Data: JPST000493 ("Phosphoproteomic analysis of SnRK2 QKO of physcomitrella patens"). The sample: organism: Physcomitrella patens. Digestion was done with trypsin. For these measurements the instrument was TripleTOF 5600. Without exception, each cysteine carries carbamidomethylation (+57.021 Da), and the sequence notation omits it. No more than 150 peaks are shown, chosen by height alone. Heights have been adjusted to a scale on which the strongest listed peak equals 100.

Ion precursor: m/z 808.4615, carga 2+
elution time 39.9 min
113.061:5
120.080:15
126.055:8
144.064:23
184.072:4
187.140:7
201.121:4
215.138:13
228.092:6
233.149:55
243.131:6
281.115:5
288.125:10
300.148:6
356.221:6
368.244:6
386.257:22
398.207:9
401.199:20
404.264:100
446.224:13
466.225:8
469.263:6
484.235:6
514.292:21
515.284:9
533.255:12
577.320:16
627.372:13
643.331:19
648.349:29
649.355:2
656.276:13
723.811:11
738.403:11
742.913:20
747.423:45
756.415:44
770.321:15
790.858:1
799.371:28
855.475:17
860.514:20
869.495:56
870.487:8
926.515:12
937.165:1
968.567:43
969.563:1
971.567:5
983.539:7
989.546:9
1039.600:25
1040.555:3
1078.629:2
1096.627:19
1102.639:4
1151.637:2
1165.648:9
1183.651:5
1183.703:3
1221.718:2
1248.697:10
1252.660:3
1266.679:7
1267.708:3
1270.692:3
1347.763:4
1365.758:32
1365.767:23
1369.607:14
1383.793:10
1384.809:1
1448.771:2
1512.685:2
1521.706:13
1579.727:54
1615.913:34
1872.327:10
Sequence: ITGEILEIVAGSTVTI
Match probability: 99%
Theoretical neutral mass: 1614.9080 Da; Precursor error: +0.3 ppm; Explained intensity: 48%; Cleavages seen: 11 of 15; Order not fixed by the main ion series: I1-T2, G3-E4, T13-V14, T15-I16
Annotation:
b2 215.138
y2 233.149
int EIL 356.221
b4 401.199
b5 514.292
y6 577.320
b6 627.372
y7 648.349
y7 isotope 649.355
b7-18 738.403
y8 747.423
b7 756.415
y9 860.514
b8 869.495
b9 968.567
b9 isotope 969.563
y10 989.546
b10 1039.600
b11-18 1078.629
b11 1096.627
y11 1102.639
b12-18 1165.648
b12 1183.651
b13-18 1266.679
b14-18 1365.758
b14 1383.793
precursor 1615.913